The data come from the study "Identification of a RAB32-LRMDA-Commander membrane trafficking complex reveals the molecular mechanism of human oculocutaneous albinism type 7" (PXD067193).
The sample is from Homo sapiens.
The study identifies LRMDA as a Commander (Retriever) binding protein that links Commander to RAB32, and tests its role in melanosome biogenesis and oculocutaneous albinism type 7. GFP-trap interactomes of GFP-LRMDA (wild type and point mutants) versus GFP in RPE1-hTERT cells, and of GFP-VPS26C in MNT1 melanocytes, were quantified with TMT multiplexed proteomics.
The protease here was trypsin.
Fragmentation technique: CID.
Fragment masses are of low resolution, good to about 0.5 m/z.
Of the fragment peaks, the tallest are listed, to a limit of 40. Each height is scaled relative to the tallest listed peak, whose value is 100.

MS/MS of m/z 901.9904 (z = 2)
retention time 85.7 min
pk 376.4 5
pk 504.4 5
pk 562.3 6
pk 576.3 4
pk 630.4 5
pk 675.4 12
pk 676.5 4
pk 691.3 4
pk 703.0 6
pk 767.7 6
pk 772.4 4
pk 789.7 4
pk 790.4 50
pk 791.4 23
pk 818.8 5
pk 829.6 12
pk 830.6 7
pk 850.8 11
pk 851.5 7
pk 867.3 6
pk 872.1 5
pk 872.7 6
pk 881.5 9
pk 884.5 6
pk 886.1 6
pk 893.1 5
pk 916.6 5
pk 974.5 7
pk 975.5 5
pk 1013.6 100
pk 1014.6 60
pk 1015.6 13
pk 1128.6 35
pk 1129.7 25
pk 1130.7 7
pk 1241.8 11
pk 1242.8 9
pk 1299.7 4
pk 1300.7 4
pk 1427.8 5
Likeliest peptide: VAVEYLDPSPEVQK[TMT6plex]
Posterior probability: 99%
Competing matches: -
Chemical formula: C79[13C]4H132N17[15N]O26; Precursor error: -0.1 ppm; Share of listed intensity explained: 80%; Bond coverage: 9 of 13; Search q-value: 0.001; Species: Homo sapiens; Neutral mass: 1801.966 Da
Ions assigned: 376.4 (y1+) | 504.4 (y2+) | 562.3 (b5+) | 675.4 (b6+) | 676.5 (b6+ isotope) | 703.0 (y10++) | 767.7 (y11++) | 772.4 (b7-H2O+) | 790.4 (b7+) | 791.4 (b7+ isotope) | 829.6 (y5+) | 830.6 (y5+ isotope) | 893.1 (prec-H2O++) | 916.6 (y6+) | 974.5 (b9+) | 975.5 (b9+ isotope) | 1013.6 (y7+) | 1014.6 (y7+ isotope) | 1128.6 (y8+) | 1129.7 (y8+ isotope) | 1241.8 (y9+) | 1242.8 (y9+ isotope) | 1299.7 (b12+) | 1427.8 (b13+)